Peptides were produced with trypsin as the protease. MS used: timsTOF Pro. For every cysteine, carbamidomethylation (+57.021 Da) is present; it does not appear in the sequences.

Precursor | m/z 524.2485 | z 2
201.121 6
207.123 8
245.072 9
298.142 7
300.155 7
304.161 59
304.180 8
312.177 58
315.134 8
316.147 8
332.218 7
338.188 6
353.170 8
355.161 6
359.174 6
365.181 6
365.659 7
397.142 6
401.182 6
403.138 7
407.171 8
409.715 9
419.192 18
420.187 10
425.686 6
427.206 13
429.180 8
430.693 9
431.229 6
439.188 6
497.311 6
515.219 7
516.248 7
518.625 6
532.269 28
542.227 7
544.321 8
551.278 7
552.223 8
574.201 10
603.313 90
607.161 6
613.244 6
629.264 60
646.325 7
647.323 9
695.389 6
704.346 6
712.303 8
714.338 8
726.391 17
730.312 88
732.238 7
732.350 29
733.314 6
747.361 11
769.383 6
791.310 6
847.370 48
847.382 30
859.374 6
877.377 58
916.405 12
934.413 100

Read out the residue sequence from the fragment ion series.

The precursor, m/z 524.2485 with charge state 2+, has neutral mass 1046.482 Da.

Reading from the C-terminal end, the y series starts at water plus a proton (19.018):
y2 304.161: +285.143 = a gap, perhaps E + R, or V + W
y3 419.192: +115.031 = D
y4 532.269: +113.077 = L/I
y5 603.313: +71.044 = A
y6 732.350: +129.037 = E
y7 847.382: +115.032 = D
y8 934.413: +87.031 = S
End of the y ladder to MH+: 113.08 = L/I

The b ladder begins at 1.007 (a proton) and is read from the N-terminus:
b2 201.121: +200.114 = a gap, perhaps L/I + S, or T + V
b3 316.147: +115.026 = D

So far the sequence reads LSDEALD{285.143}, with masses in place of the unread parts. Read L as L or I.

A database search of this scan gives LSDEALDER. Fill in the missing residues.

- ER: calculated 285.144, observed 285.143
The whole peptide comes to 1046.488 Da, against 1046.482 measured.

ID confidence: 0.99
Peak assignments:
934.413: y8
603.313: y5
304.161: y2
847.382: y7
732.350: y6
532.269: y4
419.192: y3
916.405: y8-H2O
714.338: y6-H2O
316.147: b3
300.155: internal-ALD
298.142: b3-H2O
401.182: y3-H2O
201.121: b2
Further peaks fit a co-eluting peptide: GLFTSDDHR (2+), giving y2 312.177, y3 427.206, y4 542.227, y5 629.264, y6 730.312, y7 877.377